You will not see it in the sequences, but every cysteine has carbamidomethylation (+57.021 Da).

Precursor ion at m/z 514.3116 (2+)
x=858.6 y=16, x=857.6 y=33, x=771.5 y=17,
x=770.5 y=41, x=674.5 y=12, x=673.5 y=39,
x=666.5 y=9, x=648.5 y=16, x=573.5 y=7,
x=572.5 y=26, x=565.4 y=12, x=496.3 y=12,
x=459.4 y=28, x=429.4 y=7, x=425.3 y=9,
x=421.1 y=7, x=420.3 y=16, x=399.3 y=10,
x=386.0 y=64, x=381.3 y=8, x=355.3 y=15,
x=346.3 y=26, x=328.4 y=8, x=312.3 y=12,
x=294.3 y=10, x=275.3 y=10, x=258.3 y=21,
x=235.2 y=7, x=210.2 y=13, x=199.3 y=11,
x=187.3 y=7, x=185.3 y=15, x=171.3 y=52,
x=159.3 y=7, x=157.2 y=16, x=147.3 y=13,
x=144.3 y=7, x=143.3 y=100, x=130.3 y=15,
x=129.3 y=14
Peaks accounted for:
143.3  a2
147.3  y1
171.3  b2
258.3  b3
275.3  y2
328.4  y3-H2O or y6-H2O++
346.3  y3
355.3  b4
386.0  y7++
429.4  y8++
459.4  y4
572.5  y5
573.5  y5 isotope
673.5  y6
674.5  y6 isotope
770.5  y7
771.5  y7 isotope
857.6  y8
858.6  y8 isotope
Candidate: GISPTLLAQK
Confidence: very high
Modified residues: none | Molecular formula: C46H82N12O14 | Precursor error: +1.3 ppm | Explained intensity: 70% | Backbone bonds with an ion: 8 of 9 | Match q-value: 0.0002 | From protein: Uncharacterized protein (Tb08.5H5.480, Q57UJ2) | Residues: 1235-1244 | Precursor neutral mass: 1026.609 Da | Order not shown by the fragments: G1-I2

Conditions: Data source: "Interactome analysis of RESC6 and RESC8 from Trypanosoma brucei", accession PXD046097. Sample source (organism): Trypanosoma brucei. Sample conditions: strain: procyclic form 29-13; material: mitochondrial extract; extract: streptavidin pulldown of biotinylated proteins; genotype: RESC6-TurboID, RESC14 RNAi. The peptides come from proteins digested with trypsin. Instrument: Orbitrap Fusion Lumos (fragmentation by HCD). The fragment scans are low resolution (about ±0.5 m/z).